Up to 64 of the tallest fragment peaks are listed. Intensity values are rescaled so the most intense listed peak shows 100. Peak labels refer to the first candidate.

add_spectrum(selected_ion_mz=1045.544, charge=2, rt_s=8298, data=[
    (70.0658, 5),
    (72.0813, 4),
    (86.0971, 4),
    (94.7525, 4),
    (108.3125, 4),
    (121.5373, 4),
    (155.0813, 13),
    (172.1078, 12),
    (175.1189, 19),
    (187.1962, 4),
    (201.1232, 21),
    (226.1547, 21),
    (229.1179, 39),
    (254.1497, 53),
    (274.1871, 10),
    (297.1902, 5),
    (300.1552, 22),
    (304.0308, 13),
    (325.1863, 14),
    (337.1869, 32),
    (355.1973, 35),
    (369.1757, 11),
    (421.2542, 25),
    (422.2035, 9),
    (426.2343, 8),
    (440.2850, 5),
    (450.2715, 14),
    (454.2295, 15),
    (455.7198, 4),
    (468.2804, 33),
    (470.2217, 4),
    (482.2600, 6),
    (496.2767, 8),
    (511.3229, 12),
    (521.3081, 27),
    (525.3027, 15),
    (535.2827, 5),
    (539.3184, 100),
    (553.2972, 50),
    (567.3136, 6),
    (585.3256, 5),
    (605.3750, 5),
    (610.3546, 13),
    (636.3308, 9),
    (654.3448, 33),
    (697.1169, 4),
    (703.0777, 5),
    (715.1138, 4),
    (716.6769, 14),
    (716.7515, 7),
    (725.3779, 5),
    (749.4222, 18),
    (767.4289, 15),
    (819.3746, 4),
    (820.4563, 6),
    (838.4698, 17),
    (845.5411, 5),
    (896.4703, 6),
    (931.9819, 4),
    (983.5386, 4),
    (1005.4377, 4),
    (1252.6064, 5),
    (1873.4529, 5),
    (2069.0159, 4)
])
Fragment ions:
mz,ion
175.1189,y1
274.1871,y2
421.2542,y3
605.3750,y5
1252.6064,y11
229.1179,b2
300.1552,b3
454.2295,b5
553.2972,b6
654.3448,b7
767.4289,b8
838.4698,b9
535.2827,b6-H2O
636.3308,b7-H2O
749.4222,b8-H2O
820.4563,b9-H2O
201.1232,a2
426.2343,a5
525.3027,a6
254.1497,int(PGV)
325.1863,int(APGV)
355.1973,int(PGVT)
468.2804,int(PGVTL)
539.3184,int(PGVTLA)
70.0658,immonium P
72.0813,immonium V
86.0971,immonium L/I
Candidate peptides:
  DIAPGVTLAPSMSNMALFVR	0.99
Elemental formula: C92H152N24O27S2; Intensity explained: 65%; Cleavages seen: 11 of 19; From protein: Phosphoketolase (CNAG_06923, J9VR37); Location: 401-420; Precursor neutral mass: 2089.073 Da; Order not shown by the fragments: D1-I2, P4-G5, P10-M15, A16-L17

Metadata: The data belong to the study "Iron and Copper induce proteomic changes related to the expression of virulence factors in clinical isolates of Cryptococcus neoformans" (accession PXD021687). Material from Cryptococcus neoformans VNI was analysed. Cleaved with trypsin. Instrument | Q Exactive HF.